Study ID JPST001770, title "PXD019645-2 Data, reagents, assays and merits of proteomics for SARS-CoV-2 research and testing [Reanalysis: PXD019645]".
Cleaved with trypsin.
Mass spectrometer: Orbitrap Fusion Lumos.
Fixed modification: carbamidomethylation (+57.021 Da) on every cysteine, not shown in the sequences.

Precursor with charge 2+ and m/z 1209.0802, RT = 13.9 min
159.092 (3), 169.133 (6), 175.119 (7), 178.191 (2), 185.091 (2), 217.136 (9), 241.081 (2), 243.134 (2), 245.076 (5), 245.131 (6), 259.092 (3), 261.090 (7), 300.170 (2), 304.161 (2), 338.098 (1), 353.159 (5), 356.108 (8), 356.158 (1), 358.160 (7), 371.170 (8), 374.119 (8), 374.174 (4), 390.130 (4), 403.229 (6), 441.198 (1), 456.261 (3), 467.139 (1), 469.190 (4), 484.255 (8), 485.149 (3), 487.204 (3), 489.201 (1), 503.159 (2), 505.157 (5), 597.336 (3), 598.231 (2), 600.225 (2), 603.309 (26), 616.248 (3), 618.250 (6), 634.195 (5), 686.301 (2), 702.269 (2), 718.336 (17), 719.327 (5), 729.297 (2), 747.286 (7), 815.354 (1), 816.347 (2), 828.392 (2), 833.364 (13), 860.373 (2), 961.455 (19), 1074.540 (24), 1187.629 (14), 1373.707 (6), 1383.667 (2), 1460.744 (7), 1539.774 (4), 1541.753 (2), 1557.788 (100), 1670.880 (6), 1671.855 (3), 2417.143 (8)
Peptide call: LMEEDELPSWIIKDDAEVER (99%)
Modifications: none
Theoretical neutral mass: 2416.1468 Da
Intensity explained: 87%
Order taken from the database: L1-M2, E4-D5, A16-E17
Annotated peaks: 159.092 imm(W), 175.119 y1, 185.091 int PS, 217.136 a2, 241.081 int EE-H2O, 243.134 int EL, 245.076 int ED, 245.131 b2, 259.092 int EE, 261.090 int ME, 300.170 int WI, 304.161 y2, 353.159 int PSW-H2O, 356.108 int EED-H2O, 358.160 int DEL, 371.170 int PSW, 374.119 int EED, 374.174 b3, 390.130 int MEE, 403.229 y3, 484.255 int LPSW, 487.204 int EDEL, 503.159 int EEDE, 505.157 int MEED, 597.336 int PSWII, 603.309 y5, 618.250 b5, 718.336 y6, 747.286 b6, 815.354 y7-H2O, 833.364 y7, 860.373 b7, 961.455 y8, 1074.540 y9, 1187.629 y10, 1373.707 y11, 1460.744 y12, 1539.774 y13-H2O, 1557.788 y13, 1670.880 y14, 2417.143 p